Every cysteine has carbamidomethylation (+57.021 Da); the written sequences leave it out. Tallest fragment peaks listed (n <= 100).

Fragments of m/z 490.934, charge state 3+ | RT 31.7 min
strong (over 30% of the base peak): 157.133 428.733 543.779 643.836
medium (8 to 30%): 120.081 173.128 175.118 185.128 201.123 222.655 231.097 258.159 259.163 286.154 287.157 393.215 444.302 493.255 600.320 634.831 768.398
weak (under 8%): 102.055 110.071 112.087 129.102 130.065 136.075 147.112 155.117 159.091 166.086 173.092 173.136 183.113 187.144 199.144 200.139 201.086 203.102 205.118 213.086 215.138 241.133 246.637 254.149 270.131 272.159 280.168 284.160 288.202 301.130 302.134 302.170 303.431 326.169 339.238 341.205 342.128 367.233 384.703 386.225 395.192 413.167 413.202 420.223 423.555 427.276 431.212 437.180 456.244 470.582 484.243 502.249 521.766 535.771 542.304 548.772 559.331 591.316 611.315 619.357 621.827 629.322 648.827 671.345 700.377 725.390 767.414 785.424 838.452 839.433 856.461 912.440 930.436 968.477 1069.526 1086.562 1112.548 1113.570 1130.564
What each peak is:
643.836: y11²⁺
157.133: a2
543.779: y9²⁺
428.733: y7²⁺
185.128: b2
173.128: int. LS-CO
600.320: y10²⁺
175.118: y1
393.215: y6²⁺
493.255: y8²⁺
201.123: int. LS
222.655: y3²⁺
231.097: int. TE
768.398: y6-NH3
634.831: y11-H2O²⁺
444.302: y3
272.159: b3
254.149: b3-H2O
785.424: y6
767.414: y6-H2O
839.433: y7-NH3
302.134: int. TEA
342.128: int. PED
700.377: y12²⁺
302.170: int. SLT
112.087: immonium R-NH3
1069.526: y9-NH3
384.703: y6-NH3²⁺
856.461: y7
284.160: int. SLT-H2O
203.102: int. TE-CO
611.315: int. PEDLR
559.331: y4
102.055: immonium E
420.223: y7-NH3²⁺
838.452: y7-H2O
591.316: y10-H2O²⁺
215.138: int. LT
427.276: y3-NH3
968.477: y8-NH3
413.167: int. APED
213.086: int. TE-H2O
431.212: int. SLTE
542.304: y4-NH3
183.113: int. LS-H2O
201.086: int. EA
671.345: y5-NH3
280.168: y4²⁺
367.233: b4-H2O
173.092: int. EA-CO
187.144: int. LT-CO
Possible identities:
  ALSLTEAPEDLRR | 99%
Elemental formula: C62H107N19O22 | Matched intensity: 73% | Residues the ladder does not order: P8-E9, L11-R12

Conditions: enzyme=trypsin. The data come from Q Exactive HF-X.